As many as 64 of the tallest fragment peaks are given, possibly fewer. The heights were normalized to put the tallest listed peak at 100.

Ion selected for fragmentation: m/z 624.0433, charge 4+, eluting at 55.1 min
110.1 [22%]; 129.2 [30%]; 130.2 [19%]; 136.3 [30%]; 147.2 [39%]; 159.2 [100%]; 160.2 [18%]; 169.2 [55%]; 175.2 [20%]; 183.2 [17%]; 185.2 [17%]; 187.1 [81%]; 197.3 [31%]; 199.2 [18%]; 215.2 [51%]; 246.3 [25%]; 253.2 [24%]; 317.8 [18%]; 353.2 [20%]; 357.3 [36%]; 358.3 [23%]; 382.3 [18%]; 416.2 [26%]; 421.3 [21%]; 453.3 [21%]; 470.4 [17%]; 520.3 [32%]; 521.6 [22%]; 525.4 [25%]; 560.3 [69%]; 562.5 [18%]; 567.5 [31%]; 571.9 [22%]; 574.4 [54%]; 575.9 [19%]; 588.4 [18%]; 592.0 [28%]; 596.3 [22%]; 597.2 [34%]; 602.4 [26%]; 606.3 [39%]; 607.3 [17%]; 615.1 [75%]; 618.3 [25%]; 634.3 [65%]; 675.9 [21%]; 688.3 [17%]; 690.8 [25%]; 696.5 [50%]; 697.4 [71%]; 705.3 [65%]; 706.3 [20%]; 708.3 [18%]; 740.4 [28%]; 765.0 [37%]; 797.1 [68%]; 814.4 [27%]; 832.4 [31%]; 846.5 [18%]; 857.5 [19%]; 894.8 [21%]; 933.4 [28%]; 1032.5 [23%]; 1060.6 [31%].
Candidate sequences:
#1 DHPAVNAPVIEM[Oxidation]M[Oxidation]SHPDNPYVK (secure, 99%)
Mods: oxidation on M12 and oxidation on M13 | Calculated mass: 2492.1464 Da | Precursor mass error: -0.9 ppm | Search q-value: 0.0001 | Observed mass: 2492.144 Da
Explained peaks: 110.1: H immonium, 129.2: y1-H2O, 147.2: y1, 246.3: y2, 253.2: b2, 317.8: b6++, 353.2: b7++, 421.3: b4, 520.3: b5, 597.2: y15+++, 602.4: y10++ or y5-H2O, 634.3: b6, 675.9: y11++, 688.3: b7-NH3, 705.3: b7, 706.3: b7 13C, 740.4: y12++, 797.1: y13++, 814.4: y7-H2O, 832.4: y7, 846.5: y14++, 894.8: y15++

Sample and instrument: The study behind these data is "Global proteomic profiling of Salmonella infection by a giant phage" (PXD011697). The sample: organism: Salmonella enterica serovar Typhimurium; material: cells; medium: M9CA medium with glucose. Proteins were digested with trypsin. Instrument: Orbitrap Fusion Lumos. Low-resolution MS/MS; allow 0.5 m/z on fragment masses.